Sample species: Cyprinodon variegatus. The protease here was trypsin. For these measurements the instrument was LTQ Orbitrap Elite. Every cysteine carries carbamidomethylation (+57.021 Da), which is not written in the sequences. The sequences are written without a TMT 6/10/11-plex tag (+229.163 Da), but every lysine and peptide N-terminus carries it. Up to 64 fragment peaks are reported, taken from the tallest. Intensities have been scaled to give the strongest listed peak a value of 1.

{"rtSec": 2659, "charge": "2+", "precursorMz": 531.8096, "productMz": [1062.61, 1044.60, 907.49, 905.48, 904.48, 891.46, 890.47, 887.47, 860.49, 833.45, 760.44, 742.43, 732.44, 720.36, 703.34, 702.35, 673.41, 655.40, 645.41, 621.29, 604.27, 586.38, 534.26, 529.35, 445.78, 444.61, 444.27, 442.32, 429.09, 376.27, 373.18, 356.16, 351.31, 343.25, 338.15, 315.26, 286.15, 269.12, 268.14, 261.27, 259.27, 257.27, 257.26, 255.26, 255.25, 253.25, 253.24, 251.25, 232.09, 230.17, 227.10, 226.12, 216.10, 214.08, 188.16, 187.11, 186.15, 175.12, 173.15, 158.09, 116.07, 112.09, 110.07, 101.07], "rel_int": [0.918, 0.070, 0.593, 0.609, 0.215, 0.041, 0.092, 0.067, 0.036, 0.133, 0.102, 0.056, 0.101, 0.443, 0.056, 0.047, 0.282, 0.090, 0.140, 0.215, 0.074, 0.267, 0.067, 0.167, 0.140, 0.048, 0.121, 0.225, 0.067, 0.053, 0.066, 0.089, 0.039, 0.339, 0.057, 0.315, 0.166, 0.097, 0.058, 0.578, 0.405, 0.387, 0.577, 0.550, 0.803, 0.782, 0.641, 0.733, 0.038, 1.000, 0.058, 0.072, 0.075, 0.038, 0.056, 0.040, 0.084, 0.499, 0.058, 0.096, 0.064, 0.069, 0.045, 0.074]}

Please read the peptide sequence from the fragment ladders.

The precursor has m/z 531.8096 and charge 2+, which gives a neutral mass of 1061.605 Da.

y ions in order from the C-terminus, measured from water plus a proton (19.018):
y1 175.12: +156.10 = R
y? 534.26: +359.14 = an unread stretch
y? 621.29: +87.03 = S
y? 720.36: +99.07 = V
From the final y ion to the whole peptide (MH+): 342.25 = L/I with the terminal +229.16

The b series goes from the N-terminus, and its starting value is a proton (1.007):
b1 343.25: +342.24 = L/I with the terminal +229.16
b2 442.32: +99.07 = V
b3 529.35: +87.03 = S
b4 586.38: +57.03 = G
b5 673.41: +87.03 = S
b6 760.44: +87.03 = S
From the last b ion to the whole peptide (MH+ - H2O): 284.16 = a mass that would fit Q + R

Between the cleavages of b 760.44 and y 175.12, by the precursor mass: 128.06 = Q

The sequence assigned to this spectrum is IVSGSSQR, and its computed mass is 1061.603 Da. Telling L from I takes more than these masses.

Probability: 99%
Labelled peaks: y_1 175.12, y_5 534.26, y_6 621.29, y_7 720.36, b_1 343.25, b_2 442.32, b_3 529.35, b_4 586.38, b_5 673.41, b_6 760.44, y_1-17 158.09, y_2-17 286.15, y_3-17 373.18, y_6-17 604.27, y_7-18 702.35, y_7-17 703.34, b_5-18 655.40, b_6-18 742.43, a_1 315.26, a_5 645.41, a_6 732.44, parent 1062.61, int SGS-18 214.08, int SGS 232.09, immonium Q 101.07, immonium R-17 112.09, cleaved tag 230.17